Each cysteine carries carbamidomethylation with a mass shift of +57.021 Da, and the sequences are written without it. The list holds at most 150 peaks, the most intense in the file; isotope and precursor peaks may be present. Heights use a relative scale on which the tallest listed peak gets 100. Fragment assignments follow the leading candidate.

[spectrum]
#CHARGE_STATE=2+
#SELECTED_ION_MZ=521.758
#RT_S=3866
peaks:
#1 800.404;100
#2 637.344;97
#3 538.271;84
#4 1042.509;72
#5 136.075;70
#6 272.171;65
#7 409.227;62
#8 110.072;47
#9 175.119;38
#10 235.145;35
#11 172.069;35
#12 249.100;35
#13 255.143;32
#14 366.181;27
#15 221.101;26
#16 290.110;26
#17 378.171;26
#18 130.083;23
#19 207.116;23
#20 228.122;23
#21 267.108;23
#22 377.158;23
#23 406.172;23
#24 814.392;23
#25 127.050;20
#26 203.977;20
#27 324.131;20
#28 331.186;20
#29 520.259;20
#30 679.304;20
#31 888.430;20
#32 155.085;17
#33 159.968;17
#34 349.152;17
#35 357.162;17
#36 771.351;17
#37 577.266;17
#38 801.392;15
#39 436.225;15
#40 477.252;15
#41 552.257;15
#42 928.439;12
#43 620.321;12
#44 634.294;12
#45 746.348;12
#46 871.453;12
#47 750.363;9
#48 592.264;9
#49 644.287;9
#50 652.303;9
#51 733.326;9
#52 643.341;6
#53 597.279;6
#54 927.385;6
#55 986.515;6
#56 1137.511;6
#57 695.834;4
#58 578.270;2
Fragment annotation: 175.119 (y1 +R), 272.171 (y2 +P), 409.227 (y3 +H), 538.271 (y4 +E), 637.344 (y5 +V), 800.404 (y6 +Y), 871.453 (y7 +A), 436.225 (y7++), 172.069 (b3 +GGG), 406.172 (b5 +AY), 634.294 (b7 +VE), 771.351 (b8 +H), 255.143 (y2-NH3), 520.259 (y4-H2O), 620.321 (y5-NH3), 1042.509 (parent), 249.100 (internal-EH-H2O), 267.108 (internal-EH), 349.152 (internal-GGAY), 110.072 (imm(H)), 136.075 (imm(Y))
Sequences that fit:
- GGGAYVEHPR (almost certain, 99%)
Mods: none | Calculated mass: 1041.4992 Da | Bond coverage: 7 of 9 | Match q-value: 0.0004 | Neutral mass: 1041.501 Da | Stretches of unproven order: none

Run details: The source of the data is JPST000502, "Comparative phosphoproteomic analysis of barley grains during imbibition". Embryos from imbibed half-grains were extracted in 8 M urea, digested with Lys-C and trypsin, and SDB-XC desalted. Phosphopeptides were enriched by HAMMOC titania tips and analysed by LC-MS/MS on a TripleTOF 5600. Enzymatic digestion was performed using trypsin. The instrument in this experiment was TripleTOF 5600.